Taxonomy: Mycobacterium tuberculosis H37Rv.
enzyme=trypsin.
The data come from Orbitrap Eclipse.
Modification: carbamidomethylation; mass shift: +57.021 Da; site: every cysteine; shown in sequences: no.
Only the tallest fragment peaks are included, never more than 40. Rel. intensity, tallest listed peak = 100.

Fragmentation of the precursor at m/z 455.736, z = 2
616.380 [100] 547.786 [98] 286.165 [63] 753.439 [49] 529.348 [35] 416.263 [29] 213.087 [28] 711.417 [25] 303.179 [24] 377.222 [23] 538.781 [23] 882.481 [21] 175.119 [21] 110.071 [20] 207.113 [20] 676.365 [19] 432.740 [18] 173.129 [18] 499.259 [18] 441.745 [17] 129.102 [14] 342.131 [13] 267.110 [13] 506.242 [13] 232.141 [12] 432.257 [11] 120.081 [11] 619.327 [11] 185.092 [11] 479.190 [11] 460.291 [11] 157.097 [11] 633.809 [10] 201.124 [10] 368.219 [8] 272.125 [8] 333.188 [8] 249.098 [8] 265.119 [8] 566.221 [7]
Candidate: SFTDITAR, 90%
Elemental formula: C39H63N11O14
Protein match: Conserved protein (Rv3860, P96217)
Organism: Mycobacterium tuberculosis
Precursor neutral mass: 909.457 Da
Interpreted peaks:
616.380 [100](unknown) 547.786 [98](unknown) 286.165 [63](unknown) 753.439 [49](unknown) 529.348 [35](unknown) 416.263 [29](unknown) 213.087 [28](unknown) 711.417 [25](unknown) 303.179 [24](unknown) 377.222 [23](unknown) 538.781 [23](unknown) 882.481 [21](unknown) 175.119 [21](y1) 110.071 [20](unknown) 207.113 [20](a2) 676.365 [19](y6) 432.740 [18](unknown) 173.129 [18](unknown) 499.259 [18](unknown) 441.745 [17](unknown) 129.102 [14](unknown) 342.131 [13](unknown) 267.110 [13](unknown) 506.242 [13](unknown) 232.141 [12](unknown) 432.257 [11](unknown) 120.081 [11](immonium F) 619.327 [11](unknown) 185.092 [11](unknown) 479.190 [11](unknown) 460.291 [11](y4) 157.097 [11](unknown) 633.809 [10](unknown) 201.124 [10](unknown) 368.219 [8](unknown) 272.125 [8](unknown) 333.188 [8](unknown) 249.098 [8](unknown) 265.119 [8](unknown) 566.221 [7](unknown)
Looks chimeric with: VGDPDEHSLLAGR (3+, m/z 455.90): 157.097 [b2], 232.141 [y2], 272.125 [b3], 303.179 [y3], 416.263 [y4], 529.348 [y5], 616.380 [y6], 753.439 [y7], 882.481 [y8]